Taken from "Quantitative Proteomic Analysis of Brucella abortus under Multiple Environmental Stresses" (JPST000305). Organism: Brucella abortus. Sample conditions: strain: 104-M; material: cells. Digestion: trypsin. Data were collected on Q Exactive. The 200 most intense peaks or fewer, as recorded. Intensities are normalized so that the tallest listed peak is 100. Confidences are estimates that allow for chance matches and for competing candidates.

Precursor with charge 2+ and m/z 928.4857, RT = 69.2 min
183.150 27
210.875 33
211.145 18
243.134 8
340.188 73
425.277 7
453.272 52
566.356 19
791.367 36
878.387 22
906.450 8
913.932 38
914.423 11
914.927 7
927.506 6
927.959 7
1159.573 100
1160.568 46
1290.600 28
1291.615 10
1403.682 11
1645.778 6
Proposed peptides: {"PIEILMPALSPTMEEGK": "probable, 90%"}
Mods: none | Elemental formula: C82H138N18O26S2 | Precursor error: +5.2 ppm | Explained intensity: 80% | Taxon: Brucella abortus | Residues the ladder does not order: P1-I2, P7-L9, P11-K17
Annotation:
183.150 a2
211.145 b2
243.134 int(IE)
340.188 b3
425.277 a4
453.272 b4
566.356 b5
791.367 y7
878.387 y8
1159.573 y11
1160.568 y11 isotope
1290.600 y12
1291.615 y12 isotope
1403.682 y13